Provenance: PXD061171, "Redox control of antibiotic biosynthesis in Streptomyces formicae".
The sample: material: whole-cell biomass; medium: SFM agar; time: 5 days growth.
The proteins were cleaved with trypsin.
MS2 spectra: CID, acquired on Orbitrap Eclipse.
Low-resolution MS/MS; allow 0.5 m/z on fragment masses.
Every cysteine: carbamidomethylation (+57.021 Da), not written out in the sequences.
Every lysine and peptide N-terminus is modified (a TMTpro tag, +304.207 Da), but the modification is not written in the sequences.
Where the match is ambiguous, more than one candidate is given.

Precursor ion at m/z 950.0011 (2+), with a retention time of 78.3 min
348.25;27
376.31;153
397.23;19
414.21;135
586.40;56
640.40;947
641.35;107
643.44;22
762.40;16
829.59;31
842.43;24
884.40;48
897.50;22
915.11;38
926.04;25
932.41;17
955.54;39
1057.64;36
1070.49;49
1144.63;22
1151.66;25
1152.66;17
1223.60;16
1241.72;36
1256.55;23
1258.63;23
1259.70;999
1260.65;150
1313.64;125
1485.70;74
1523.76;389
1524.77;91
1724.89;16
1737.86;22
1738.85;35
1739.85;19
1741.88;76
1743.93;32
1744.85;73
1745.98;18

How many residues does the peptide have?
Residues: 15.

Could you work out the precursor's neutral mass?
1897.988 Da, found by subtracting 1.00728 from the m/z and multiplying the difference by 2.

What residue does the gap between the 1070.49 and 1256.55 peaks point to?
The difference is 186.06, which corresponds to tryptophan (W), residue mass 186.08.

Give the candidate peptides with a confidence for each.
APIGWDLSDPEPAAR, high, 99%

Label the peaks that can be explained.
a1 at 348.25; b1 at 376.31; y4-NH3 at 397.23; y4 at 414.21; b3 at 586.40; y6 at 640.40; y6 M+1 at 641.35; b4 at 643.44; b5 at 829.59; y8 at 842.43; y9 at 955.54; b7 at 1057.64; y10 at 1070.49; b8 at 1144.63; b9-H2O at 1241.72; y11 at 1256.55; b9 at 1259.70; b9 M+1 at 1260.65; y12 at 1313.64; b11 at 1485.70; y14 at 1523.76; y14 M+1 at 1524.77; b14 at 1724.89

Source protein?
Enoyl-[acyl-carrier-protein] reductase [NADH] (KY5_6749, A0A291QJR2), residues 216 to 230.

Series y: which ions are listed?
y4, y6, y8, y9, y10, y11, y12 and y14.

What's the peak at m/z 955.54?
The peak at m/z 955.54 comes from y9, that is, the last 9 residues (LSDPEPAAR), charge 1+.

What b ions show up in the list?
b1, b3, b4, b5, b7, b8, b9, b11 and b14.